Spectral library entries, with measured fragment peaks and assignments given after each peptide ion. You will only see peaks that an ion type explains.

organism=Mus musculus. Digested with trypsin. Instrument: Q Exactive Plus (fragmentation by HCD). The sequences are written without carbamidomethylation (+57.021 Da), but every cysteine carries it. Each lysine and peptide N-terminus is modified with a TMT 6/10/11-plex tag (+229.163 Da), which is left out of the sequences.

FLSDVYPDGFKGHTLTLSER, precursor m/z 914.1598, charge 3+
* 110.071   10 [imm H]
* 120.081   8 [imm F]
* 136.075   27 [imm Y]
* 158.092   6 [y(1)-NH3]
* 175.118   42 [y(1)]
* 230.169   100 [cleaved tag]
* 349.242   18 [a(1)]
* 377.237   42 [b(1)]
* 391.192   7 [y(3)]
* 462.326   7 [a(2)]
* 490.321   19 [b(2)]
* 577.353   9 [b(3)]
* 605.323   6 [y(5)]
* 692.379   72 [b(4)]
* 718.406   5 [y(6)]
* 787.943   52 [y(12)++]
* 791.447   27 [b(5)]
* 819.455   6 [y(7)]
* 893.982   12 [y(14)++]
* 894.484   19 [y(14)++ isotope]
* 908.488   13 [parent-NH3+++]
* 954.508   19 [b(6)]
* 1013.534   11 [y(9)]
* 1025.047   6 [y(16)++]
* 1025.548   12 [y(16)++ isotope]
* 1166.589   17 [b(8)]
How sure: 0.99

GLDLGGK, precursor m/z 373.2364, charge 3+
* 115.049   5 [int. GG]
* 188.641   7 [y(1)++]
* 217.151   12 [y(2)++]
* 230.169   41 [cleaved tag]
* 287.190   12 [b(1)]
* 376.274   64 [y(1)]
* 400.274   18 [b(2)]
* 433.296   27 [y(2)]
* 490.317   38 [y(3)]
* 515.301   100 [b(3)]
How sure: 0.95

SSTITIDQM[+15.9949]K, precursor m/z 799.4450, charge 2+
* 230.169   45 [cleaved tag]
* 289.207   4 [a(1)]
* 317.201   10 [b(1)]
* 376.238   3 [a(2)]
* 376.274   12 [y(1)]
* 404.233   6 [b(2)]
* 459.310   7 [y(2)-CH4SO]
* 477.285   5 [a(3)]
* 487.272   3 [b(3)-H2O]
* 505.280   14 [b(3)]
* 587.370   17 [y(3)-CH4SO]
* 590.368   4 [a(4)]
* 618.363   11 [b(4)]
* 651.365   4 [y(3)]
* 701.403   3 [b(5)-H2O]
* 702.396   8 [y(4)-CH4SO]
* 719.409   12 [b(5)]
* 767.445   100 [parent-CH4SO++]
* 815.482   5 [y(5)-CH4SO]
* 832.494   5 [b(6)]
* 916.524   8 [y(6)-CH4SO]
* 947.521   18 [b(7)]
* 1047.583   3 [a(8)]
* 1075.580   5 [b(8)]
* 1217.686   3 [y(9)-CH4SO]
How sure: 0.99